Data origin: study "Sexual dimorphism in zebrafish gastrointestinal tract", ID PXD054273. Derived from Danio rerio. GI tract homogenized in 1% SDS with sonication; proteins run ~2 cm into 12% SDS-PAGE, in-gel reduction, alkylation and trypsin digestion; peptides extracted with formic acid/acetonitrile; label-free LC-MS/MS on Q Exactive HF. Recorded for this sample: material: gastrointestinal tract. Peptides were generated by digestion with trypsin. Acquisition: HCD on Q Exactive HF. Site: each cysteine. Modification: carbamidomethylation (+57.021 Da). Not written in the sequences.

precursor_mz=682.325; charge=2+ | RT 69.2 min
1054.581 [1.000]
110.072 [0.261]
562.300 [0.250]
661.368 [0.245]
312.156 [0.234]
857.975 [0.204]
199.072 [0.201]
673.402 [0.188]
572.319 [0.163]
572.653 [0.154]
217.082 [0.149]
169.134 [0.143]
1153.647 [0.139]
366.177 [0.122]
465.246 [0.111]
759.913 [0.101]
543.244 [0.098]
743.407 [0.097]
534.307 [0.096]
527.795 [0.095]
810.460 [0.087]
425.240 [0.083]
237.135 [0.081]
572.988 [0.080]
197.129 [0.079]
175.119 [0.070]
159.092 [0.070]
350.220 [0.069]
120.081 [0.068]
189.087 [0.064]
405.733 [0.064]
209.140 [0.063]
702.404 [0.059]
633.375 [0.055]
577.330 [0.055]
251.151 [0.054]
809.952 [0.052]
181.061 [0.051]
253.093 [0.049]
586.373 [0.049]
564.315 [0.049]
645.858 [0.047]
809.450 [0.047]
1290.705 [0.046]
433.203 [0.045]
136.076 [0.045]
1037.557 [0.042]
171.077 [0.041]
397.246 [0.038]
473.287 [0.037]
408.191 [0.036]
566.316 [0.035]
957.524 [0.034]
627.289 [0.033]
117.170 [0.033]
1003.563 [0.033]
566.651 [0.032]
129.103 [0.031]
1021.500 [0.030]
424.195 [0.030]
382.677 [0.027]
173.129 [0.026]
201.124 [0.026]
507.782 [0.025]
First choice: HDLNFHTYGLF 65%
Marked peaks: 110.072 -> imm(H), 366.177 -> b3+, 543.244 -> b9++, 120.081 -> imm(F), 253.093 -> b2+, 433.203 -> b7++, 136.076 -> imm(Y), 627.289 -> b5+, 424.195 -> b7-H2O++, 382.677 -> b6++